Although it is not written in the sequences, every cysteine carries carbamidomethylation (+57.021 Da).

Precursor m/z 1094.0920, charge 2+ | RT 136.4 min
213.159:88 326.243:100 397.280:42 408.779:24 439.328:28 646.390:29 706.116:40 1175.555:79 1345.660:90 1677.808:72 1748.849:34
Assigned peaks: 646.390 y6, 1175.555 y11, 1345.660 y13, 1677.808 y16, 1748.849 y17, 213.159 b2, 326.243 b3, 439.328 b4, 397.280 int VIIA
Best candidate: IVIIAGFQGINENGDVTTLGR (confidence 90%)
Chemical formula: C96H159N27O31; Theoretical neutral mass: 2186.1695 Da; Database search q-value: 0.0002; From protein: Aspartokinase (NAMH_1214, B9LAF0); Location: 129-149

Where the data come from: Taxon: Nautilia sp. PV-1. Cells lysed in Laemmli buffer with sonication and urea, SDS-PAGE gel bands trypsin-digested, peptides desalted on a precolumn and separated on a 75 µm nano column; label-free spectral counting on Q Exactive HF with nanoelectrospray. Recorded for this sample: strain: PV-1; material: cells; genome: NZ_CP026530. The enzyme used for digestion was trypsin. Instrument | Q Exactive HF.